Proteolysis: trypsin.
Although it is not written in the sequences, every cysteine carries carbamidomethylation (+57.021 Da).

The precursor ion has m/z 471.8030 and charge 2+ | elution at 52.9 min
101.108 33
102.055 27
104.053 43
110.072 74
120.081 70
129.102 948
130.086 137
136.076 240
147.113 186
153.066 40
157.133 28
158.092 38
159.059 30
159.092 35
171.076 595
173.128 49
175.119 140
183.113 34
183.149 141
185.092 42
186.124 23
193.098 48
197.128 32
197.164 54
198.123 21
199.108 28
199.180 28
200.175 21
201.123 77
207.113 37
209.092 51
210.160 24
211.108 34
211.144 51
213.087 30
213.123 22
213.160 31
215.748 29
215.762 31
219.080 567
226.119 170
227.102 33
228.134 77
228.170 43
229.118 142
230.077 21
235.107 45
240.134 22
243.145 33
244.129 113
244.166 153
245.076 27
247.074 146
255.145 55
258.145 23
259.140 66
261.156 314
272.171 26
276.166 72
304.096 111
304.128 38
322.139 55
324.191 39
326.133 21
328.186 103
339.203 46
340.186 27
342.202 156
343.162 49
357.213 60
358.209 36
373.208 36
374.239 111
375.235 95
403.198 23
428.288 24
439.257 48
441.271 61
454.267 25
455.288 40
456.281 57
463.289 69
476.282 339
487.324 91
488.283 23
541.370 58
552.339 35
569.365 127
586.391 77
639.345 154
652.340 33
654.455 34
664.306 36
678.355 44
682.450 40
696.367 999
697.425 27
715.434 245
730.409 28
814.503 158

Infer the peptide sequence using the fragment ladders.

The precursor ion (m/z 471.8030, charge 2+) has a neutral mass of 941.591 Da.

Take water plus a proton (19.018) as the start and read the y series from the C-terminus:
y1 147.113: +128.095 = K
y2 261.156: +114.043 = N
y3 374.239: +113.083 = L/I
y4 487.324: +113.085 = L/I
y5 586.391: +99.067 = V
y6 715.434: +129.043 = E
y7 814.503: +99.069 = V
Between the last y ion and the whole peptide (MH+): 128.10 = K

Starting from a proton (1.007), the b series reads from the N-terminus:
b2 228.170: +227.163 = perhaps K + V (order unknown)
b3 357.213: +129.043 = E
b4 456.281: +99.068 = V
b5 569.365: +113.084 = L/I
b6 682.450: +113.085 = L/I
Delta mass, final b ion to full peptide (MH+ minus water): 242.14 = perhaps E + L/I, or K + N (order unknown)

Answer: the peptide is KVEVLINK, with calculated mass 941.591 Da. The masses do not tell L from I, so that choice is not read from the ladders.

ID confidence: 0.99
Peak annotations: [(101.108, "a1"), (102.055, "immonium E"), (129.102, "y1-H2O"), (130.086, "y1-NH3"), (147.113, "y1"), (200.175, "a2"), (210.160, "b2-H2O"), (211.144, "b2-NH3"), (228.170, "b2"), (243.145, "y2-H2O"), (244.129, "y2-NH3"), (244.166, "y4++"), (261.156, "y2"), (324.191, "internal-EVL-H2O"), (328.186, "internal-VEV"), (339.203, "b3-H2O"), (340.186, "b3-NH3"), (342.202, "internal-EVL"), (357.213, "b3"), (374.239, "y3"), (428.288, "a4"), (439.257, "b4-NH3"), (441.271, "internal-VEVL"), (455.288, "internal-EVLI"), (456.281, "b4"), (463.289, "prec-NH3++"), (487.324, "y4"), (541.370, "a5"), (552.339, "b5-NH3"), (569.365, "b5"), (586.391, "y5"), (654.455, "a6"), (682.450, "b6"), (697.425, "y6-H2O"), (715.434, "y6"), (814.503, "y7")]